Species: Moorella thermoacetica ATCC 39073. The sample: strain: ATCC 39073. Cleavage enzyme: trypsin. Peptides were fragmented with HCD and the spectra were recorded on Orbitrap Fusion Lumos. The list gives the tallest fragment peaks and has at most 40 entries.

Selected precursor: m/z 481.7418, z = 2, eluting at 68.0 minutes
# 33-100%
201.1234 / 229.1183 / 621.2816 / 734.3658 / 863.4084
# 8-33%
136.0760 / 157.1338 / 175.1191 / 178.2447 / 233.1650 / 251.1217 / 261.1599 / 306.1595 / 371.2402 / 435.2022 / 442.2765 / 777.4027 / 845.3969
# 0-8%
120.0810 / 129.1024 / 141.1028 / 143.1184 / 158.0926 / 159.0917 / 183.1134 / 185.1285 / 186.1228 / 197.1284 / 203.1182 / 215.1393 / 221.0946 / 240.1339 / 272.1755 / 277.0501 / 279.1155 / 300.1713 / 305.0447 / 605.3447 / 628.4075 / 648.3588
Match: VELWEMR (99%)
Chemical formula: C43H67N11O12S
Error: -0.1 ppm
Cleavages seen: 6 of 6
Marked peaks: {"y_1-NH3": 158.0926, "imm(W)": 159.0917, "y_1": 175.1191, "a_2": 201.1234, "b_2": 229.1183, "int. LW-CO": 272.1755, "int. LW": 300.1713, "y_2": 306.1595, "y_3": 435.2022, "y_4": 621.2816, "y_5": 734.3658, "y_6-H2O": 845.3969, "y_6": 863.4084}